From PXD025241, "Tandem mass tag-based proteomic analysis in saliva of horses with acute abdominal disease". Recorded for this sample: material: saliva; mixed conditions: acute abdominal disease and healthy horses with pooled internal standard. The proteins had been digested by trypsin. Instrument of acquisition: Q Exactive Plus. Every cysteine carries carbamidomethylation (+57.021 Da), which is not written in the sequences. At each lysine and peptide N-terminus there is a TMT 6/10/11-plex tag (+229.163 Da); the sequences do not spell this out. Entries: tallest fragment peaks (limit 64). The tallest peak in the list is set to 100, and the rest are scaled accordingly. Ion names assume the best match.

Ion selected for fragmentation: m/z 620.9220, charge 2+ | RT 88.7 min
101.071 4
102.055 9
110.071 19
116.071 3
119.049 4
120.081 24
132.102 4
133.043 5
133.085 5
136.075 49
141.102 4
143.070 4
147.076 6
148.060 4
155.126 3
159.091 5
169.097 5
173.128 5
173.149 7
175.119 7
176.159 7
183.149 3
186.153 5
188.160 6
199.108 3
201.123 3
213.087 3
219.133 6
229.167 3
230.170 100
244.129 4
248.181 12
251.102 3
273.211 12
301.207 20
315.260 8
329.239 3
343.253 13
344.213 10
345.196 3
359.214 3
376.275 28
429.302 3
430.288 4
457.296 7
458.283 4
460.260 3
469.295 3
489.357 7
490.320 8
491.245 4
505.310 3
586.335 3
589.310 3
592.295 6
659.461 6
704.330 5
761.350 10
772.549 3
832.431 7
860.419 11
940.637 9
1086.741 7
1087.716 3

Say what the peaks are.
- 376.275: y1
- 489.357: y2
- 659.461: y4
- 772.549: y5
- 940.637: y7
- 301.207: b1
- 469.295: b3
- 273.211: a1
- 230.170: intact tag

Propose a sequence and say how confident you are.
APALGLIK
Estimated confidence: 98%

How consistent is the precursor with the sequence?
That is an error of -2.1 ppm, since the calculated m/z is 620.9233.

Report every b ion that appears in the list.
b1 and b3.

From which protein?
Jacalin-type lectin domain-containing protein (A0A3Q2I8J7), residues 92 to 99.